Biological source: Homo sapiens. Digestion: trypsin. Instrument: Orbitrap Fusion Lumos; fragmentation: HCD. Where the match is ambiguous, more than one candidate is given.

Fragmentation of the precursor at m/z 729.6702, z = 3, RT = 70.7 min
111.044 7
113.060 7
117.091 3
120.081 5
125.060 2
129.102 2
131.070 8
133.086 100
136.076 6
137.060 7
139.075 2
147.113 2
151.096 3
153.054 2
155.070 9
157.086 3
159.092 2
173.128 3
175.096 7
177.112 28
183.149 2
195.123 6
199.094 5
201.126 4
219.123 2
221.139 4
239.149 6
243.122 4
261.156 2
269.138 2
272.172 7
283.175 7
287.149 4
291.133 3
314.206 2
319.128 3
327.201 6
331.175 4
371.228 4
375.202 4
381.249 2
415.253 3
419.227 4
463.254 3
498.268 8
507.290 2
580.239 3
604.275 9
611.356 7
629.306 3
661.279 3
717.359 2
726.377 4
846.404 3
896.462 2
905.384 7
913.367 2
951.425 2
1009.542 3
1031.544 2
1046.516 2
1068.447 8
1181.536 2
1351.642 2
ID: [+26.0157]-EYFGGFGEVESIELPMDNK (40%)
Labelled peaks: 147.113 (y(1) +K) | 261.156 (y(2) +N) | 604.275 (y(5) +PMD) | 717.359 (y(6) +L) | 846.404 (y(7) +E) | 1046.516 (y(9) +SI) | 319.128 (b(2) +[+26.0157]-EY) | 580.239 (b(5) +FGG) | 913.367 (b(8) +FGE) | 129.102 (y(1)-H2O) | 629.306 (y(11)-NH3(2+)) | 291.133 (a(2)) | 120.081 (imm(F)) | 136.076 (imm(Y))